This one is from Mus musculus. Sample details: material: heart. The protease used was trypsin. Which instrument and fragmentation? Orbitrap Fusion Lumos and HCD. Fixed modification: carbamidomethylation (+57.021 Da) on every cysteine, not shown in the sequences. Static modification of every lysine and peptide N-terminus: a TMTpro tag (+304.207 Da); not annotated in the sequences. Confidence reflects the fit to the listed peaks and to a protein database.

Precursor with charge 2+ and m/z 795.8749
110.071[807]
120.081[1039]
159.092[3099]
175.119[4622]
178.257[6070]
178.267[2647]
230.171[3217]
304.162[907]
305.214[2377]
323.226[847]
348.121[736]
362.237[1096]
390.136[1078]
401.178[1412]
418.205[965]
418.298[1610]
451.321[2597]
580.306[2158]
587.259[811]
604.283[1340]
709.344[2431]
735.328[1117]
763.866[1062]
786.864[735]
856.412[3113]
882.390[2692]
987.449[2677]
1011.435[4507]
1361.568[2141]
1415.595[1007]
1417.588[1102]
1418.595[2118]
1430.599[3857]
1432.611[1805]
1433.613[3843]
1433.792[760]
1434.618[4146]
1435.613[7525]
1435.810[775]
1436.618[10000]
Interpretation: GW(diox)EFMWNER (prob. 90%)
Share of listed intensity explained: 38% | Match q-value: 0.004 | Neutral mass: 1589.735 Da | Residues the ladder does not order: none
Peak identities:
y1	175.119
y7	1011.435
b4	856.412
immonium W	159.092
y6	882.390
b5	987.449
b3	709.344
whole tag	305.214
b2	580.306
y3-NH3	401.178
y4	604.283
y5	735.328
b1	362.237
immonium F	120.081
y3	418.205
y2	304.162
y4-NH3	587.259
precursor-H2O++	786.864